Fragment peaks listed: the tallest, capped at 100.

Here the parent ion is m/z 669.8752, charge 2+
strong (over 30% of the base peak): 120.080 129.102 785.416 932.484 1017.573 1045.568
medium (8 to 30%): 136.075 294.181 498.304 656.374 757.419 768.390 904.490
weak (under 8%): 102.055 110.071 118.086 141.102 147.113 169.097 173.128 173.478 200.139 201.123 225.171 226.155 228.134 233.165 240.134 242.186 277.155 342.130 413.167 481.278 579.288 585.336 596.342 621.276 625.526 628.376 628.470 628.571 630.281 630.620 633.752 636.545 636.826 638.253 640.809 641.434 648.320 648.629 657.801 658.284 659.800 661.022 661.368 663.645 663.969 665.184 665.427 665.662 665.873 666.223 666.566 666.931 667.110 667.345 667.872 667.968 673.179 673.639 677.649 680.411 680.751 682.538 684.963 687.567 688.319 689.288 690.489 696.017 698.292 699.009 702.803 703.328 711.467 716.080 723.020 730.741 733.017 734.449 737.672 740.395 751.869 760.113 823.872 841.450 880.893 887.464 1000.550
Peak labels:
294.181 y2
841.450 y7
498.304 b4
585.336 b5
656.374 b6
785.416 b7
932.484 b8
1045.568 b9
277.155 y2-NH3
481.278 b4-NH3
768.390 b7-NH3
628.376 a6
757.419 a7
904.490 a8
1017.573 a9
661.368 parent-NH3²⁺
102.055 imm E
120.080 imm F
Rank 1: RILDSAEFIKF
Est. probability: 0.99
Modified residues: none; Elemental formula: C63H99N15O17; Calculated monoisotopic mass: 1337.7343 Da; Explained intensity: 52%; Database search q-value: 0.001; Protein match: General transcription factor II-I (GTF2I, P78347); Protein's organism: Homo sapiens; Observed mass: 1337.736 Da; Order not shown by the fragments: R1-D4, K10-F11

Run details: Sample organism: Homo sapiens. Sample conditions: run type: fraction series; strain: SK-N-MC expressing HLA-A*02:01; material: cells; health: Ewing sarcoma; treatment: interferon gamma; dose: 100 IU/mL; time: 24 h; extract: HLA class I peptides (bb7.2 immunoprecipitation); fraction: 10. No protease was used to prepare these peptides. Recorded with HCD fragmentation (instrument: Orbitrap Fusion).